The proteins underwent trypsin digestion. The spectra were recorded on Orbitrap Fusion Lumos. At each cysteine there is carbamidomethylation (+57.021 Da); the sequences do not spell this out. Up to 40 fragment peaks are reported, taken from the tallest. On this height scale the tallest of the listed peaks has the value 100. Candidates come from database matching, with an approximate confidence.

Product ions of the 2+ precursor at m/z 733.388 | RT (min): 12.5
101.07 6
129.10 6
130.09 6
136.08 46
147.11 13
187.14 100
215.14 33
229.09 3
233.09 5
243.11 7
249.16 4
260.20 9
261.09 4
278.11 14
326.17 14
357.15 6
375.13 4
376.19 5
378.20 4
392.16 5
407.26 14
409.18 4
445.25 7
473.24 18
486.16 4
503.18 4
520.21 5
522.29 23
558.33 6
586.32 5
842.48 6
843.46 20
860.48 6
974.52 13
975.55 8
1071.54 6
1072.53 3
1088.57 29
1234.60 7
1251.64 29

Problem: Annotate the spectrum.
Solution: y1 at 147.11; y2 at 260.20; y3 at 407.26; y4 at 522.29; y7 at 860.48; y8 at 974.52; y9 at 1088.57; y10 at 1251.64; b2 at 215.14; b3 at 378.20; y1-18 at 129.10; y1-17 at 130.09; y7-18 at 842.48; y7-17 at 843.46; y9-17 at 1071.54; y10-17 at 1234.60; a2 at 187.14; internal NN at 229.09; internal NQ at 243.11; internal YN at 278.11; internal PID at 326.17; internal NNQ at 357.15; internal IDF at 376.19; internal YNN at 392.16; internal PIDF at 473.24; internal YNNQ at 520.21; internal PIDFL at 586.32; imm. Q at 101.07; imm. Y at 136.08

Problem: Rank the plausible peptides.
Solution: TLYNNQPIDFLK (confident)

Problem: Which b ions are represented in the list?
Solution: b2 and b3.

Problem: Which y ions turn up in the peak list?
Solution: y1, y2, y3, y4, y7, y8, y9 and y10.

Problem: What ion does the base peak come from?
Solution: The ion observed at m/z 187.14 is a2. It represents the first 2 residues (TL), charge 1+, minus CO.